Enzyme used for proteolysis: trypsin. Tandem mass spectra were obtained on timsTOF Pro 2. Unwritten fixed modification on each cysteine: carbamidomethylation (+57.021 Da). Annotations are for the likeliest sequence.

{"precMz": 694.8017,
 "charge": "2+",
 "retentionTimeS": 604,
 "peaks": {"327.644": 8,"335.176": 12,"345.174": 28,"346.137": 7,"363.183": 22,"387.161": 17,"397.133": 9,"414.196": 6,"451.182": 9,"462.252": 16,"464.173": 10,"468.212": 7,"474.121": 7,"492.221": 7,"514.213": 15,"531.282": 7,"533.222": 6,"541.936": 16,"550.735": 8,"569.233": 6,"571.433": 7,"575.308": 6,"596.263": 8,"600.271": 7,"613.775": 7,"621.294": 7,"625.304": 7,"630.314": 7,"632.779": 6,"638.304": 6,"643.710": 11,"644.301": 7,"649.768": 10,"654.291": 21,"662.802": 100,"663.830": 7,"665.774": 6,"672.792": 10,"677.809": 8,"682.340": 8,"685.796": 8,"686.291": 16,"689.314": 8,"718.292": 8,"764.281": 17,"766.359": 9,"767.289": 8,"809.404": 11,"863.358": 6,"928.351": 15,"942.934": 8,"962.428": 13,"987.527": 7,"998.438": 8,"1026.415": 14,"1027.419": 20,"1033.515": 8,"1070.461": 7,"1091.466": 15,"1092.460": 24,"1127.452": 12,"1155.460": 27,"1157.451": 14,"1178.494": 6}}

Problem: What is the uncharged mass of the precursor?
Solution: With 1.00728 as the proton mass, (m/z − 1.00728) × 2 = 1387.589 Da.

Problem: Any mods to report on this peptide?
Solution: Yes, oxidation on M6.

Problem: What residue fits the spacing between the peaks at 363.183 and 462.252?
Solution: The spacing of 99.069 matches valine (V), whose residue mass is 99.068.

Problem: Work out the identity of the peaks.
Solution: [(345.174, "y3-H2O"), (363.183, "y3"), (387.161, "b3"), (462.252, "y4"), (464.173, "b7++"), (550.735, "y9-NH3++"), (569.233, "b9-H2O++"), (625.304, "y5"), (662.802, "parent-CH4SO++"), (685.796, "parent-H2O++"), (686.291, "parent-NH3++"), (764.281, "b6"), (1026.415, "b8"), (1127.452, "a9"), (1155.460, "b9"), (1178.494, "b10-CH4SO")]

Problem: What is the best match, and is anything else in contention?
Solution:
1. RDDETM[+15.9949]YVESK (firm, 99%)

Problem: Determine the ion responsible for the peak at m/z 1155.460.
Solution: The ion b9 accounts for m/z 1155.460: the first 9 residues (RDDETMYVE), charge 1+.

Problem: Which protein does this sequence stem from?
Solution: Actin-related protein 2/3 complex subunit 2 (Arpc2, Q9CVB6), residues 147 to 157.